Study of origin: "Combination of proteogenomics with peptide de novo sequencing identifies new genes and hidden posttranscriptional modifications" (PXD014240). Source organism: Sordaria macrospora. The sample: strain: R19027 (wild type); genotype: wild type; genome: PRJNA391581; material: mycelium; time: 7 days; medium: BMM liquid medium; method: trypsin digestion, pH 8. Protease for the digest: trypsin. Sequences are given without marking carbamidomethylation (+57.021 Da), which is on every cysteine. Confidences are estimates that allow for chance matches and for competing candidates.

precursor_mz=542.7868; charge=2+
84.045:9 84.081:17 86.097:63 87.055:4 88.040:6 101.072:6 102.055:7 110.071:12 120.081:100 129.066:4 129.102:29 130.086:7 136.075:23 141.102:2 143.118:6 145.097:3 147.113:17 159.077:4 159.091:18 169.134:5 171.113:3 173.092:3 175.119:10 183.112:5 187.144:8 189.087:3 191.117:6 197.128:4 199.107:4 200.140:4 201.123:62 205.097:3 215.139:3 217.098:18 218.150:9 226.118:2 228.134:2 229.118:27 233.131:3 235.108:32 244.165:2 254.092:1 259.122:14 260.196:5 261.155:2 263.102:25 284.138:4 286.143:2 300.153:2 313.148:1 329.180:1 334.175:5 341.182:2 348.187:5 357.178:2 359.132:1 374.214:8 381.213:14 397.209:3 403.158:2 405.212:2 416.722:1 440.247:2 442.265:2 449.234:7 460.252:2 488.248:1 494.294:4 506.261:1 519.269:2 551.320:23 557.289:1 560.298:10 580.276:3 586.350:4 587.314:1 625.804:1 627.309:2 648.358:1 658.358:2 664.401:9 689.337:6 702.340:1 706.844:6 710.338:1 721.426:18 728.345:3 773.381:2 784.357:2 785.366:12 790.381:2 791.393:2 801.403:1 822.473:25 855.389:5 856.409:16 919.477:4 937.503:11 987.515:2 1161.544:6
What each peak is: 120.081 = immonium F; 86.097 = immonium L/I; 201.123 = y2-NH3; 235.108 = a2; 129.102 = y1-H2O; 822.473 = y8; 263.102 = b2; 551.320 = y5; 136.075 = immonium Y; 721.426 = y7; 147.113 = y1; 84.081 = immonium K-NH3; 381.213 = y3; 937.503 = y9; 218.150 = y2; 664.401 = y6; 130.086 = y1-NH3; 88.040 = immonium D; 143.118 = internal GI-CO; 334.175 = internal GLY; 919.477 = y9-H2O; 159.077 = internal TG; 200.140 = y2-H2O; 494.294 = y4; 171.113 = internal GI; 460.252 = y9-H2O++; 405.212 = internal GLYA; 228.134 = internal GIG; 403.158 = b4-H2O; 329.180 = internal TGIG
Leading candidate: FDTGIGLYAK, probability 99%
Elemental formula: C51H77N11O15 | Calculated monoisotopic mass: 1083.5601 Da | Precursor mass error: -0.9 ppm | Matched intensity: 61% | Source protein: Protein phosphatase (SMACR_04268, A0A8S9A0T5) | Protein positions: 130-139 | Protein's organism: Sordaria macrospora | Order taken from the database: none